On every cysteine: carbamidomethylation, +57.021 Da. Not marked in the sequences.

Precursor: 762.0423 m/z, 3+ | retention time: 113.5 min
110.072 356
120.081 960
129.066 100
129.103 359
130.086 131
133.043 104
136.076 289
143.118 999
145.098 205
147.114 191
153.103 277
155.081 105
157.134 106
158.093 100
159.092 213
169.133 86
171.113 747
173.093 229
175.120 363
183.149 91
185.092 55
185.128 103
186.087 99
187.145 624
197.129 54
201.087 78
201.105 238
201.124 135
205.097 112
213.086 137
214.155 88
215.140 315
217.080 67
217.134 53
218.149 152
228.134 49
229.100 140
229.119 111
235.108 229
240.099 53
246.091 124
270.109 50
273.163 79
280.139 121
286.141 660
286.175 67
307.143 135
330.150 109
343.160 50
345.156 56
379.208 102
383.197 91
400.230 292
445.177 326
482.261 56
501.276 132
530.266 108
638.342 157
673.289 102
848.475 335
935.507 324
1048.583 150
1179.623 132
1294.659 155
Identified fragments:
143.118  a2
120.081  immonium F
171.113  b2
286.141  b3
175.120  y1
110.072  immonium H
848.475  y7
445.177  PMTD internal
935.507  y8
400.230  y3
153.103  b2-H2O
201.105  PM-CO internal
638.342  y5
1294.659  y11
1048.583  y9
229.100  PM internal
201.124  LS internal
501.276  y4
1179.623  y10
229.119  LD internal
330.150  PMT internal
530.266  b5
673.289  PMTDLD internal
158.093  y1-NH3
185.092  SP internal
Ranking:
1. GLDFPMTDLDMLSPIHTPQR | confident
Elemental formula: C100H158N26O31S2; Theoretical neutral mass: 2283.1028 Da; Precursor mass error: +1.0 ppm; Bond coverage: 12 of 19; Protein: Target of myb1 membrane trafficking protein (TOM1, A0ABI7Z3R3); Species: Felis catus; Precursor neutral mass: 2283.105 Da; Order taken from the database: G1-L2, F4-P5, M6-L9, P14-I15, P18-Q19

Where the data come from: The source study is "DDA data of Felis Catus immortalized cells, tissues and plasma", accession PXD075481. Sampled organism(s): Felis catus. Sample conditions: material: brain tissue; health: healthy. Protease for the digest: trypsin. Mass spectrometer Q Exactive HF, fragmentation HCD.